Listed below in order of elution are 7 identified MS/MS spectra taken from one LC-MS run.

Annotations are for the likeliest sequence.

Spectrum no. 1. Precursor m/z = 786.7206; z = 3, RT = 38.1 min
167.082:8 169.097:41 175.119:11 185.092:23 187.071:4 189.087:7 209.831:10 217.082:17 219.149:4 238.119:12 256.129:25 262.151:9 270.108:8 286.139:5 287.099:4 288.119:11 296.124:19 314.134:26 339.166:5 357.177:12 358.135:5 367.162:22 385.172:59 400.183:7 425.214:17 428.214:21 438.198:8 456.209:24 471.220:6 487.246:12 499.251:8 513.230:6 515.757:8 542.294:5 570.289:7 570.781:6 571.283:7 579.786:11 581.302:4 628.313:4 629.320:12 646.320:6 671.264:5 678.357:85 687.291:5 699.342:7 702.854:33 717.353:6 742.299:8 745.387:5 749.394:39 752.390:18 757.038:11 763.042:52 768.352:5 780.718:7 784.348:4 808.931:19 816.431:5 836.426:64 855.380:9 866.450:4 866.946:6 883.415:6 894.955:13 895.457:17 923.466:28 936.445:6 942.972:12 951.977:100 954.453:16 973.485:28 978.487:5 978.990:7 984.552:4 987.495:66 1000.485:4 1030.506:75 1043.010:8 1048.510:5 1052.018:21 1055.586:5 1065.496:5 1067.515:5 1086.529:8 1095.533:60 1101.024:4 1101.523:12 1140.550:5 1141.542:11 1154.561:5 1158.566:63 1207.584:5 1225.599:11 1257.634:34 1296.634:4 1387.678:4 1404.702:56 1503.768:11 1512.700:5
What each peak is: 175.12 is y1; 262.15 is y2; 425.21 is y3; 581.30 is y5; 678.36 is y6; 749.39 is y7; 836.43 is y8; 973.49 is y9; 487.25 is y9++; 1030.51 is y10; 515.76 is y10++; 1158.57 is y11; 579.79 is y11++; 1257.63 is y12; 629.32 is y12++; 1404.70 is y13; 702.85 is y13++; 1503.77 is y14; 752.39 is y14++; 808.93 is y15++; 866.45 is y16++; 894.96 is y17++; 923.47 is y18++; 951.98 is y19++; 987.50 is y20++; 1052.02 is y21++; 1095.53 is y22++; 763.04 is y23+++; 169.10 is b2; 256.13 is b3; 385.17 is b4; 456.21 is b5; 513.23 is b6; 742.30 is b9; 855.38 is b10; 954.45 is b11; 1101.52 is b12; 1140.55 is y11-H2O; 1141.54 is y11-NH3; 570.78 is y11-H2O++; 1387.68 is y13-NH3; 942.97 is y19-H2O++; 978.49 is y20-H2O++; 978.99 is y20-NH3++; 1043.01 is y21-H2O++; 1086.53 is y22-H2O++; 238.12 is b3-H2O; 367.16 is b4-H2O; 438.20 is b5-H2O; 936.45 is b11-H2O; 357.18 is a4; 428.21 is a5; 780.72 is p-H2O+++; 167.08 is int. PS-H2O; 185.09 is int. PS; 189.09 is int. SE-CO; 217.08 is int. SE; 270.11 is int. SEA-H2O; 286.14 is int. GDL; 287.10 is int. GGGD; 288.12 is int. SEA; 296.12 is int. PSE-H2O; 314.13 is int. PSE; 571.28 is y11-H2O++ 13C; 866.95 is y16++ 13C; 895.46 is y17++ 13C
Proposed peptide: APSEAGGGDLVFVQGHSAPGVYSR - 99%
Calculated mass: 2357.1400 Da | Source protein: Pyruvate dehydrogenase E1 component (pdhA, Q59097) | Taxon: Cupriavidus necator | Neutral mass: 2357.140 Da | Residues whose order the peaks leave open: G20-V21

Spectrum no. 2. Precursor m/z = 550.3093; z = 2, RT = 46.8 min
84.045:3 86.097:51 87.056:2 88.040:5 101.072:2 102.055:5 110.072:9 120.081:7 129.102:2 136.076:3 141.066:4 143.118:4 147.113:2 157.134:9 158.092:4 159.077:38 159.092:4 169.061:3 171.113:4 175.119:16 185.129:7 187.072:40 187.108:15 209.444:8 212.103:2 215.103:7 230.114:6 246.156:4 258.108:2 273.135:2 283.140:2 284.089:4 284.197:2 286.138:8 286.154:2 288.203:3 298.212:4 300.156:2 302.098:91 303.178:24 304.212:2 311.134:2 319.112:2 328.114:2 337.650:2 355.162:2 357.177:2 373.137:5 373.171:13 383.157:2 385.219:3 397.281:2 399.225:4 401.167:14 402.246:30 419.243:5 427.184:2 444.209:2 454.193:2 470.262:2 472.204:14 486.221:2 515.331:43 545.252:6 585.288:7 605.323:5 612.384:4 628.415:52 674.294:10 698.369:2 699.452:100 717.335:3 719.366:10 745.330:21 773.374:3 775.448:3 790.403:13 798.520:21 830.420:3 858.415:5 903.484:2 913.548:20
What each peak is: 175.12 is y1; 246.16 is y2; 303.18 is y3; 402.25 is y4; 515.33 is y5; 628.42 is y6; 699.45 is y7; 798.52 is y8; 913.55 is y9; 187.07 is b2; 302.10 is b3; 401.17 is b4; 472.20 is b5; 585.29 is b6; 698.37 is b7; 158.09 is y1-NH3; 286.15 is y3-NH3; 385.22 is y4-NH3; 169.06 is b2-H2O; 284.09 is b3-H2O; 383.16 is b4-H2O; 454.19 is b5-H2O; 88.04 is a1; 159.08 is a2; 373.17 is a4; 444.21 is a5; 143.12 is int. VA-CO; 157.13 is int. AL-CO; 171.11 is int. VA; 185.13 is int. AL; 187.11 is int. DV-CO; 215.10 is int. DV; 284.20 is int. VAL; 286.14 is int. ADV; 298.21 is int. ALL; 357.18 is int. ADVA; 397.28 is int. VALL; 399.23 is int. DVAL; 86.10 is imm. L/I
Proposed peptide: DADVALLVGAR - 90%
Calculated mass: 1098.6033 Da | Neutral mass: 1098.604 Da | Residues whose order the peaks leave open: D1-A2

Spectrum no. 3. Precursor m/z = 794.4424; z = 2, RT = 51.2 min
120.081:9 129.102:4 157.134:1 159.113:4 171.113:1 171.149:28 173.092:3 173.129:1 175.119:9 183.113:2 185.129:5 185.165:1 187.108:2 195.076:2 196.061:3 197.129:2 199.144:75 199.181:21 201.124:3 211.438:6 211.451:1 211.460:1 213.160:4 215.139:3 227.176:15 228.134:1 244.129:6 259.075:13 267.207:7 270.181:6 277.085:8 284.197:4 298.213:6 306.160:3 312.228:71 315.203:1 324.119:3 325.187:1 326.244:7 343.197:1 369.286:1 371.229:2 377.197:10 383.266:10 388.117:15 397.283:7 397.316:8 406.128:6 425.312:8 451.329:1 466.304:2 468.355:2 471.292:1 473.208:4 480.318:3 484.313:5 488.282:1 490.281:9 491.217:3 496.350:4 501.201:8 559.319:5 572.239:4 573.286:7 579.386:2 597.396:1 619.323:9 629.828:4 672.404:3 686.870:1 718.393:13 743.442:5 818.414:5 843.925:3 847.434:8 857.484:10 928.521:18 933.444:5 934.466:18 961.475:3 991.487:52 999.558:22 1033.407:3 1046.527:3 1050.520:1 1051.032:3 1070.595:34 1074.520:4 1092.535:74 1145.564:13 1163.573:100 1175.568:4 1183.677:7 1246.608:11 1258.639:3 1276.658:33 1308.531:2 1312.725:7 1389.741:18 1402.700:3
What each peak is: 175.12 is y1; 306.16 is y2; 377.20 is y3; 490.28 is y4; 619.32 is y5; 718.39 is y6; 847.43 is y7; 934.47 is y8; 991.49 is y9; 1092.54 is y10; 1163.57 is y11; 1276.66 is y12; 1389.74 is y13; 199.14 is b2; 312.23 is b3; 425.31 is b4; 496.35 is b5; 597.40 is b6; 1074.52 is y10-H2O; 1145.56 is y11-H2O; 573.29 is y11-H2O++; 1258.64 is y12-H2O; 629.83 is y12-H2O++; 579.39 is b6-H2O; 171.15 is a2; 397.32 is a4; 468.36 is a5; 157.13 is int. IA-CO; 173.09 is int. AT; 185.13 is int. IA; 185.17 is int. VL-CO; 199.18 is int. LI-CO; 213.16 is int. VL; 227.18 is int. LI; 298.21 is int. LIA; 326.24 is int. VLI; 343.20 is int. IATG; 397.28 is int. VLIA
Proposed peptide: VVLIATGSEVEIAMR - 99%
Calculated mass: 1586.8702 Da | Source protein: Transketolase, chromosomal (cbbTC, P21725) | Taxon: Cupriavidus necator | Neutral mass: 1586.870 Da | Residues whose order the peaks leave open: none

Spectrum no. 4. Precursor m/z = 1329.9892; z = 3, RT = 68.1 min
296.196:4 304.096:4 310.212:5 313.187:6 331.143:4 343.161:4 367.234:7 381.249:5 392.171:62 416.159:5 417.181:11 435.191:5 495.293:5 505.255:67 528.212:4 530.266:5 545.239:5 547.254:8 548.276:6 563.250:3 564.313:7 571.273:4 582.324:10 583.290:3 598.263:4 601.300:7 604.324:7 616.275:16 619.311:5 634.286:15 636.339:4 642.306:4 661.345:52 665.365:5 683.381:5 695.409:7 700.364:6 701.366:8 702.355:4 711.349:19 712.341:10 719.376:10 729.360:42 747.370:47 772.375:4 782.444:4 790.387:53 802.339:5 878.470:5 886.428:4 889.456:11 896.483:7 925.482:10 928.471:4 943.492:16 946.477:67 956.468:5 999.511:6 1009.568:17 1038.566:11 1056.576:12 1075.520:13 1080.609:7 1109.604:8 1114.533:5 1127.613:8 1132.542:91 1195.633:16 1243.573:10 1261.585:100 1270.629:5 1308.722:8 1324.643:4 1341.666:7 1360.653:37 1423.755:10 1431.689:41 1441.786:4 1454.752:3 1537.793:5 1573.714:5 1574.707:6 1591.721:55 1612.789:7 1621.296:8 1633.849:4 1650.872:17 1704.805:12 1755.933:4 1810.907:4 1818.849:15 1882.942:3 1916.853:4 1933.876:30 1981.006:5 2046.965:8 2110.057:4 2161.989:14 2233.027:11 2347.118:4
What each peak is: 392.17 is y3; 505.26 is y4; 604.32 is y5; 661.35 is y6; 790.39 is y7; 889.46 is y8; 946.48 is y9; 1075.52 is y10; 1132.54 is y11; 1261.59 is y12; 1360.65 is y13; 1431.69 is y14; 1591.72 is y15; 1704.81 is y16; 1818.85 is y17; 1933.88 is y18; 2046.97 is y19; 2161.99 is y20; 2233.03 is y21; 1621.30 is y32++; 313.19 is b3; 547.25 is b5; 634.29 is b6; 747.37 is b7; 943.49 is b9; 1056.58 is b10; 1127.61 is b11; 1755.93 is b18; 772.38 is y7-H2O; 928.47 is y9-H2O; 1114.53 is y11-H2O; 1243.57 is y12-H2O; 1573.71 is y15-H2O; 1574.71 is y15-NH3; 1916.85 is y18-NH3; 1612.79 is y32-NH3++; 616.28 is b6-H2O; 729.36 is b7-H2O; 925.48 is b9-H2O; 1038.57 is b10-H2O; 1109.60 is b11-H2O; 1423.76 is b15-H2O; 719.38 is a7; 310.21 is int. IPV; 331.14 is int. C[+57.0215]AV; 343.16 is int. IDN; 381.25 is int. PVIA; 435.19 is int. SM[+15.9949]SI
Proposed peptide: LAQSM[+15.9949]SIPVIASGGLSNLADIDNLC[+57.0215]AVEGEGVEGVIC[+57.0215]GR - 99%
Calculated mass: 3986.9388 Da | Source protein: 1-(5-phosphoribosyl)-5-[(5-phosphoribosylamino)methylideneamino] imidazole-4-carboxamide isomerase (hisA, Q0K692) | Taxon: Cupriavidus necator | Neutral mass: 3986.946 Da | Residues whose order the peaks leave open: L1-Q3, S4-M5, P8-V9, S12-L18, C37-R39

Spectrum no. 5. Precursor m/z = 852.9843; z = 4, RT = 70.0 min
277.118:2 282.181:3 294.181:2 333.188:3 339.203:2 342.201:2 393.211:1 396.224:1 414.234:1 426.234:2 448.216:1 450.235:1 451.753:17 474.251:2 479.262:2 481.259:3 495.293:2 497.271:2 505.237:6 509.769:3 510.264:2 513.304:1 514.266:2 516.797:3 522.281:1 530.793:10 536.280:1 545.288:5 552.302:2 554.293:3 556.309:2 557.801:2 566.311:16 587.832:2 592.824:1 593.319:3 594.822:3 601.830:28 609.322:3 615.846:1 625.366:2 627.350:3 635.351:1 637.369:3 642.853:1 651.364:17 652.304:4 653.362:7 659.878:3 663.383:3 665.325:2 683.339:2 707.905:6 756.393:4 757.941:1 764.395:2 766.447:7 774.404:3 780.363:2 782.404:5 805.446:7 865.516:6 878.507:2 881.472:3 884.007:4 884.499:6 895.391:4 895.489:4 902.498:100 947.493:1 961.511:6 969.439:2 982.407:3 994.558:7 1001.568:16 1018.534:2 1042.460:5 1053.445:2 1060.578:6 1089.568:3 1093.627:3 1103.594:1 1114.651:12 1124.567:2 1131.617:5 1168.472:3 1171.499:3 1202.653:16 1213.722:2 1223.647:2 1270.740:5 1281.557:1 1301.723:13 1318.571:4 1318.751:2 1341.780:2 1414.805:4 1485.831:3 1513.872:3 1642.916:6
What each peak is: 552.30 is y4; 609.32 is y5; 805.45 is y7; 902.50 is y8; 451.75 is y8++; 1001.57 is y9; 1114.65 is y10; 1213.72 is y11; 1270.74 is y12; 1341.78 is y13; 1485.83 is y15; 884.01 is y18++; 663.38 is b6; 961.51 is b9; 481.26 is b9++; 1060.58 is b10; 530.79 is b10++; 1131.62 is b11; 566.31 is b11++; 1202.65 is b12; 601.83 is b12++; 1301.72 is b13; 651.36 is b13++; 1414.81 is b14; 707.91 is b14++; 1513.87 is b15; 1642.92 is b16; 522.28 is b10-NH3++; 557.80 is b11-NH3++; 592.82 is b12-H2O++; 593.32 is b12-NH3++; 642.85 is b13-NH3++; 282.18 is int. PLA; 294.18 is int. VPP; 339.20 is int. PLAG; 342.20 is int. IVE; 426.23 is int. PLAGS; 497.27 is int. PLAGSA; 514.27 is int. PPVGY; 627.35 is int. PPVGYL
Proposed peptide: ILALHDPSNVAAVIVEPLAGSAGVLVPPVGYLEK - 99%
Calculated mass: 3407.9068 Da | Source protein: Aspartate aminotransferase family protein (aptA, Q0KEZ8) | Taxon: Cupriavidus necator | Neutral mass: 3407.908 Da | Residues whose order the peaks leave open: I1-D6, P7-N9, P17-A19, G20-S21, P28-V29, Y31-K34

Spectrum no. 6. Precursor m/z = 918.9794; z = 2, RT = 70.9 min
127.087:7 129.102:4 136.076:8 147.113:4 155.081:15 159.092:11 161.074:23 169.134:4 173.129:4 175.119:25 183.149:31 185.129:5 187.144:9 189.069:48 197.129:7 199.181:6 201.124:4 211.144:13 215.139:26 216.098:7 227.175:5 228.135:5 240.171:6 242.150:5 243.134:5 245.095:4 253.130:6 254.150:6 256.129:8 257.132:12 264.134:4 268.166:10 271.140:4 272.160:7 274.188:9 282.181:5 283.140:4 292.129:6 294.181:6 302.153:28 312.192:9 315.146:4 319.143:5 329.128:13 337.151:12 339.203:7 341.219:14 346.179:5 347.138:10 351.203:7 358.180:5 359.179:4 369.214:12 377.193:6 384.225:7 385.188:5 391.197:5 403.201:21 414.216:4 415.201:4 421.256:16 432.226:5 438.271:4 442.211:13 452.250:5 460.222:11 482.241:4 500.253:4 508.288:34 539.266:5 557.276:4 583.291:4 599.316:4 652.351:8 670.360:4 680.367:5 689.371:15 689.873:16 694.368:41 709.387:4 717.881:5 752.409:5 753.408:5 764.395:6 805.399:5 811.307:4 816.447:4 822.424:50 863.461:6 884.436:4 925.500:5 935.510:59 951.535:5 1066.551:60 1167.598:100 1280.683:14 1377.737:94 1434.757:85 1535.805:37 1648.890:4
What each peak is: 175.12 is y1; 274.19 is y2; 421.26 is y3; 508.29 is y4; 694.37 is y5; 822.42 is y6; 935.51 is y7; 1066.55 is y8; 1167.60 is y9; 1280.68 is y10; 1377.74 is y11; 689.37 is y11++; 1434.76 is y12; 717.88 is y12++; 1535.81 is y13; 1648.89 is y14; 189.07 is b2; 302.15 is b3; 403.20 is b4; 460.22 is b5; 557.28 is b6; 670.36 is b7; 805.40 is y6-NH3; 680.37 is y11-H2O++; 385.19 is b4-H2O; 442.21 is b5-H2O; 539.27 is b6-H2O; 652.35 is b7-H2O; 884.44 is b9-H2O; 161.07 is a2; 432.23 is a5; 127.09 is int. GP-CO; 155.08 is int. GP; 183.15 is int. PI-CO; 187.14 is int. LT-CO; 197.13 is int. LT-H2O; 211.14 is int. PI; 215.14 is int. LT; 242.15 is int. LQ; 254.15 is int. LTG-H2O; 256.13 is int. TGP; 268.17 is int. GPI; 272.16 is int. LTG; 294.18 is int. PIT-H2O; 312.19 is int. PIT; 315.15 is int. QW; 346.18 is int. MLT; 369.21 is int. LTGP; 159.09 is imm. W; 689.87 is y11++ 13C
Proposed peptide: GMLTGPITMLQWSFVR - 99%
Calculated mass: 1835.9426 Da | Source protein: 5-methyltetrahydropteroyltriglutamate--homocysteine methyltransferase (metE, Q0K0V6) | Taxon: Cupriavidus necator | Neutral mass: 1835.944 Da | Residues whose order the peaks leave open: G1-M2

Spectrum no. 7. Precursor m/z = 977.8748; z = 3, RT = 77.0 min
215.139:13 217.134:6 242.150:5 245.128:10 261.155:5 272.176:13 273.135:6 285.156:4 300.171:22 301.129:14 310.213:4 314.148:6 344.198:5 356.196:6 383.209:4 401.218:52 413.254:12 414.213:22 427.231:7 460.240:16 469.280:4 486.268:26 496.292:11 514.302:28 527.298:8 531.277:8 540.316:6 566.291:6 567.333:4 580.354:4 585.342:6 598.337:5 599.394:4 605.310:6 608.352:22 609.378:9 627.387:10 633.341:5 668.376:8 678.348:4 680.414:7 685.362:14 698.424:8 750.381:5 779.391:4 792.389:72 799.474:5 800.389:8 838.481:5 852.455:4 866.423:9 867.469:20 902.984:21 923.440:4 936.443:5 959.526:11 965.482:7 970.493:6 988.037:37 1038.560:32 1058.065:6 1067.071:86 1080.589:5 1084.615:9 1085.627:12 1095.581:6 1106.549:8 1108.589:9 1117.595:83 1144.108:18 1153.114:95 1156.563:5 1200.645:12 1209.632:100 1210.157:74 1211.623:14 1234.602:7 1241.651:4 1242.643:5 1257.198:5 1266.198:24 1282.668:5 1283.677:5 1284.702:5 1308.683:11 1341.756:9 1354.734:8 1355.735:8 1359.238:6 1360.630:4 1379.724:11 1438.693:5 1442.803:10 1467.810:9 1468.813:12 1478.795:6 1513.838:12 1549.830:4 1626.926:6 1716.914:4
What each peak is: 566.29 is y4; 792.39 is y6; 867.47 is y14++; 902.98 is y15++; 959.53 is y16++; 988.04 is y17++; 1038.56 is y18++; 1067.07 is y19++; 1117.60 is y20++; 1153.11 is y21++; 1266.20 is y23++; 1359.24 is y24++; 215.14 is b2; 401.22 is b3; 514.30 is b4; 627.39 is b5; 698.42 is b6; 799.47 is b7; 1442.80 is b14; 1058.07 is y19-H2O++; 1108.59 is y20-H2O++; 1144.11 is y21-H2O++; 1200.65 is y22-H2O++; 1257.20 is y23-H2O++; 383.21 is b3-H2O; 496.29 is b4-H2O; 609.38 is b5-H2O; 680.41 is b6-H2O; 838.48 is b8-H2O; 599.39 is a5; 217.13 is int. PF-CO; 242.15 is int. GLA; 245.13 is int. PF; 272.18 is int. LW-CO; 300.17 is int. LW; 413.25 is int. LWL
Proposed peptide: TLWLLATGTGLAPFLSIIRDPEVYER - 99%
Calculated mass: 2930.5906 Da | Neutral mass: 2930.603 Da | Residues whose order the peaks leave open: T1-L2, P13-F14, L15-D20, P21-E22, V23-R26

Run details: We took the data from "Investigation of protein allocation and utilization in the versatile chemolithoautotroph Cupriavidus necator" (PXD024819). Species: Cupriavidus necator H16. Recorded for this sample: strain: H16 (DSM 428); genome: GCA_000009285.2; material: whole cells; setting: chemostat steady state; medium: minimal medium, ammonium limitation (fructose carbon source); dilution rate: 0.25 per hour. Enzyme used for proteolysis: trypsin. Instrument: Q Exactive HF, HCD.